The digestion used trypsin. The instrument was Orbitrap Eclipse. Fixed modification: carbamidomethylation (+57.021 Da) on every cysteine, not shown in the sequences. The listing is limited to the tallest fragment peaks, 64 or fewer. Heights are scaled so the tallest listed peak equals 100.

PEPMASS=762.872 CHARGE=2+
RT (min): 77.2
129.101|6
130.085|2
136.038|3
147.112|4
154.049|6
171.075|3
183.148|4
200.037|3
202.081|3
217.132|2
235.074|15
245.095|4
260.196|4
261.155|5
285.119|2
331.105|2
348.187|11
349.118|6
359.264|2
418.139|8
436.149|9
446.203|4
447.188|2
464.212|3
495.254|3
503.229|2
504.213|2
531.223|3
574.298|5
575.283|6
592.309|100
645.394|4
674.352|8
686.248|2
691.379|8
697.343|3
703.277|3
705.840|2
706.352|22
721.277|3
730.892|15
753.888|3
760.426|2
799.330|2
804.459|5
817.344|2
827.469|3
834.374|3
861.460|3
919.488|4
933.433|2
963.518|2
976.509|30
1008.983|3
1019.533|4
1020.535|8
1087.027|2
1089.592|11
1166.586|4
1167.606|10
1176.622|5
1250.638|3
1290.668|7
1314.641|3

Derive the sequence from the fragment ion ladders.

Given a precursor m/z of 762.872 and a charge of 2+, the neutral mass equals 1523.729 Da.

y ladder as read from the C-terminus, with water plus a proton (19.018) as the base:
y1 147.112: +128.094 = K
y2 261.155: +114.043 = N
y3 348.187: +87.032 = S
y4 495.254: +147.067 = F
y5 592.309: +97.055 = P
y6 691.379: +99.070 = V
y7 804.459: +113.080 = L/I
y8 919.488: +115.029 = D
y9 976.509: +57.021 = G
y10 1089.592: +113.083 = L/I
y11 1176.622: +87.030 = S
y12 1290.668: +114.046 = N
Mass difference, last y ion to MH+: 234.07 = a gap (could be M(+15.99) + S, in either order)

b series read N-terminus first; origin at a proton (1.007):
b2 235.074: +234.067 = a gap (could be M(+15.99) + S, in either order)
b3 349.118: +114.044 = N
b4 436.149: +87.031 = S
b ion 721.277: +285.128 = a gap (could be E + R, or V + W, in either order)
b ion 834.374: +113.097 = L/I
b ion 933.433: +99.059 = V

Together the steps give <gap 234.067>NSLGDLVPFSNK, with each open stretch written as its mass. Leu and Ile weigh the same, so both are written L.

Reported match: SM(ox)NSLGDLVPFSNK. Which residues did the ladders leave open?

234.067: SM(ox), 234.067 by calculation
Calculated mass 1523.729 Da; observed 1523.729 Da.

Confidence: 0.99
Ions assigned: 592.309 = y5; 976.509 = y9; 235.074 = b2; 348.187 = y3; 1089.592 = y10; 436.149 = b4; 691.379 = y6; 674.352 = y6-17; 418.139 = b4-18; 1290.668 = y12; 349.118 = b3; 129.101 = y1-18; 575.283 = y5-17; 804.459 = y7; 1176.622 = y11; 261.155 = y2; 574.298 = y5-18; 147.112 = y1; 446.203 = internal PFSN; 919.488 = y8; 703.277 = b7-18; 721.277 = b7; 834.374 = b8; 531.223 = b5-18; 495.254 = y4; 171.075 = b2-64; 202.081 = internal NS; 130.085 = y1-17; 285.119 = b3-64; 933.433 = b9; 331.105 = b3-18; 817.344 = b8-17